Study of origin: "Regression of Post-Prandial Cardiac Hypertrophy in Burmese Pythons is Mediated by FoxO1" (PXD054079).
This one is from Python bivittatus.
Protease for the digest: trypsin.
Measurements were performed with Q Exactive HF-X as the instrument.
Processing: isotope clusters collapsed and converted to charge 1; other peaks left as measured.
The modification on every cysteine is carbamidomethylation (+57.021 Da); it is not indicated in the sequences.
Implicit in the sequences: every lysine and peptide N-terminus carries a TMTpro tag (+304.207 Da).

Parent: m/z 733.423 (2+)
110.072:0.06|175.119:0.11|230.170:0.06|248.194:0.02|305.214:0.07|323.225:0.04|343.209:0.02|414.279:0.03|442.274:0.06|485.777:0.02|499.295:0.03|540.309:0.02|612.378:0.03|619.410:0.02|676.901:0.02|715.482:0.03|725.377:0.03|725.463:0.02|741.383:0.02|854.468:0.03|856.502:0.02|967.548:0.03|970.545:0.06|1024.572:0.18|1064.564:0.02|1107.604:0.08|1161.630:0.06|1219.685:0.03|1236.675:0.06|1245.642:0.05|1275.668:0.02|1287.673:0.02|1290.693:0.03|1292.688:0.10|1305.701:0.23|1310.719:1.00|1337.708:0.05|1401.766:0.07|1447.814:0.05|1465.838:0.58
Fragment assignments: y1 175.119, y6 741.383, y7 854.468, y8 967.548, y9 1024.572, b1 442.274, b2 499.295, b3 612.378, b4 725.463, b5 856.502, b6 970.545, b6^2+ 485.777, b7 1107.604, a1 414.279, parent 1465.838, Imm-H 110.072, intact tag 305.214
Proposed peptides:
1. HGIIMNHIAR (prob. 0.99)
Chemical formula: C58[13C]7H109N19[15N]2O15S
Cleavages seen: 8 of 9
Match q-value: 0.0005
Protein's organism: Python bivittatus
Neutral mass: 1464.831 Da
Order taken from the database: I8-A9